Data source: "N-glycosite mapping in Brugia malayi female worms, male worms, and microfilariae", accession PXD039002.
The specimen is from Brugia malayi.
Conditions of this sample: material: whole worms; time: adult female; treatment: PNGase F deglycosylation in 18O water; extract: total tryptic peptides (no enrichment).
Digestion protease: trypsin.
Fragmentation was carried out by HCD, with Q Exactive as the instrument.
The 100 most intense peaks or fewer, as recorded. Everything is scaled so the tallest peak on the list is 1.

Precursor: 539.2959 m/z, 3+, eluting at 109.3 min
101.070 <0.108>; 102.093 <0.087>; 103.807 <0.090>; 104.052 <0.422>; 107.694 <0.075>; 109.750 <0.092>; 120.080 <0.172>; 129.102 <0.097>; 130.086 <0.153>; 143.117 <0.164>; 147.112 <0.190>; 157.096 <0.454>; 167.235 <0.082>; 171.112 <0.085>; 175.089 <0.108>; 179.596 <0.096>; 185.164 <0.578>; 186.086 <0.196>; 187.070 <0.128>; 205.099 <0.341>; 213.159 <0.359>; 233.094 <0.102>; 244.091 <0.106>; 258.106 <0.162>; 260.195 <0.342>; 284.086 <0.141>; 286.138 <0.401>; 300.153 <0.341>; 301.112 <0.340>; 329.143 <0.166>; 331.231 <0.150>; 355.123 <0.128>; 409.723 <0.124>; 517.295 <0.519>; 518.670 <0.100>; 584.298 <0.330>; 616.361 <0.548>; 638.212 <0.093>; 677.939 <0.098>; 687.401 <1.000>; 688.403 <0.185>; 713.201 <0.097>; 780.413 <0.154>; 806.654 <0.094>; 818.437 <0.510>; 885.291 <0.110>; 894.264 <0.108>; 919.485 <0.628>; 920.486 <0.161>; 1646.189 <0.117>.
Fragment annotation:
imm(Q): 101.070
imm(M): 104.052
y1-H2O: 129.102
y1-NH3: 130.086
int AV-CO: 143.117
y1: 147.112
int VG: 157.096
int AV: 171.112
a2: 185.164
int GQ: 186.086
int DA: 187.070
int TM-CO: 205.099
b2: 213.159
int TM: 233.094
int QD: 244.091
int DAA: 258.106
y2: 260.195
int AVD: 286.138
int DAI: 300.153
int GQD: 301.112
y3: 331.231
y8²⁺: 409.723
y5: 517.295
b6: 584.298
y6: 616.361
y7: 687.401
y7 13C: 688.403
b8-H2O: 780.413
y8: 818.437
y9: 919.485
y9 13C: 920.486
Peptide call: IVGQDAITMAVDAALK (confidence 0.99)
PTMs: none; Explained intensity: 82%; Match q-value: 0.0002; Taxon: Brugia malayi; Observed mass: 1614.866 Da; Order taken from the database: I1-V2, G3-A6, D12-A13